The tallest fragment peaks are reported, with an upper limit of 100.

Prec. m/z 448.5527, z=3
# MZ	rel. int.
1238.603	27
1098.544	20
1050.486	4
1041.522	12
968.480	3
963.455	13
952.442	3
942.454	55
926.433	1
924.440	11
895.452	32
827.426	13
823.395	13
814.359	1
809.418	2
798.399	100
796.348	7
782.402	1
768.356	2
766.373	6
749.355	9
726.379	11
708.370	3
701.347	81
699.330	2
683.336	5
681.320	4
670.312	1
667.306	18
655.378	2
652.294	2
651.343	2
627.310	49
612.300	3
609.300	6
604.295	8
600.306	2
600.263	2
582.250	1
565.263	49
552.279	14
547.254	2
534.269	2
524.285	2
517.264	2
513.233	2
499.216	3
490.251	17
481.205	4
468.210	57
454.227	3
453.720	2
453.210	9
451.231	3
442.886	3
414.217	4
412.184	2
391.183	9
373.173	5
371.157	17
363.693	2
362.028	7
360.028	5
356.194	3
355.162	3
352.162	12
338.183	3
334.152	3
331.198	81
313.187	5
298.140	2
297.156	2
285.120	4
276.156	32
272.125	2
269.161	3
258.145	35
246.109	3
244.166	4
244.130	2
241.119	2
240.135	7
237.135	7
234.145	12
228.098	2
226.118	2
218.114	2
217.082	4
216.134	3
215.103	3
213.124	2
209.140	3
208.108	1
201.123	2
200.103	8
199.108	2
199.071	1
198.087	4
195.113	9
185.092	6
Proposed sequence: SGTGVDTVHVDEK (99%)
Mods: none | Formula: C55H90N16O23 | Calculated monoisotopic mass: 1342.6365 Da | Taxon: Saccharomyces cerevisiae | Observed mass: 1342.636 Da
Ions assigned: y2+ = 276.156; y3+ = 391.183; y4+ = 490.251; y5+ = 627.310; y6+ = 726.379; y6++ = 363.693; y7+ = 827.426; y7++ = 414.217; y8+ = 942.454; y9+ = 1041.522; y10+ = 1098.544; b3+ = 246.109; y2-H2O+ = 258.145; y3-H2O+ = 373.173; y5-H2O+ = 609.300; y6-H2O+ = 708.370; y7-H2O+ = 809.418; y8-H2O+ = 924.440; y12-H2O+ = 1238.603; b3-H2O+ = 228.098; b4-H2O+ = 285.120; b6-H2O+ = 499.216; b7-H2O+ = 600.263; b8-H2O+ = 699.330; b11-H2O+ = 1050.486; a3+ = 218.114; int. GVD = 272.125; int. TVH = 338.183; int. HVD = 352.162; int. VHVD = 451.231; int. DTVH = 453.210; int. HVDE = 481.205

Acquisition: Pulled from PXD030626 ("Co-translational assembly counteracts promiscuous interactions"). The origin of the sample is Saccharomyces cerevisiae. Sample conditions: material: affinity pull-down eluate. The sample was digested using trypsin. MS instrument: Orbitrap Fusion Lumos. Charge deconvolution was applied to those fragments whose charge was readable.